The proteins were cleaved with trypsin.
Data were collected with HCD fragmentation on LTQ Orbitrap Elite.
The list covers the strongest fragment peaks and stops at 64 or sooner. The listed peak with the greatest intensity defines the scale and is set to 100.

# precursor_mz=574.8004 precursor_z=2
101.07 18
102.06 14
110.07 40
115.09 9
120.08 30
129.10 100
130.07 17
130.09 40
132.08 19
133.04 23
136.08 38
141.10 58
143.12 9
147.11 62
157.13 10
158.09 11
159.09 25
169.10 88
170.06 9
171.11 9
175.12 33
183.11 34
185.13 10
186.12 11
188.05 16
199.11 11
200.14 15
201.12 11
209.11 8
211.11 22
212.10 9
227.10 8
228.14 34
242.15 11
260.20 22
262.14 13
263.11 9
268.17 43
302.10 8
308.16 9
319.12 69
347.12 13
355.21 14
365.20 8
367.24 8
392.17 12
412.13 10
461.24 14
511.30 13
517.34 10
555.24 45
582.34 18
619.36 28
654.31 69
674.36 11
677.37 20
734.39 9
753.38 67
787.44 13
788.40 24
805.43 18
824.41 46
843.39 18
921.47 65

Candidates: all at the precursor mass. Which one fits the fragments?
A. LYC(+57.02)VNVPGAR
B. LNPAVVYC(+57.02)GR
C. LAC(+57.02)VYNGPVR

B
Match counts for b and y ions: 1 for A, 9 for B and 2 for C.

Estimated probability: 0.99
Assigned peaks: Imm-C(cam) 133.04, Imm-Y 136.08, y1-NH3 158.09, y1 175.12, a2 200.14, b2-NH3 211.11, b2 228.14, internal PAV 268.17, b3-NH3 308.16, internal PAVV 367.24, y3 392.17, y8++ 461.24, y4 555.24, y5 654.31, y6 753.38, y7 824.41, y8 921.47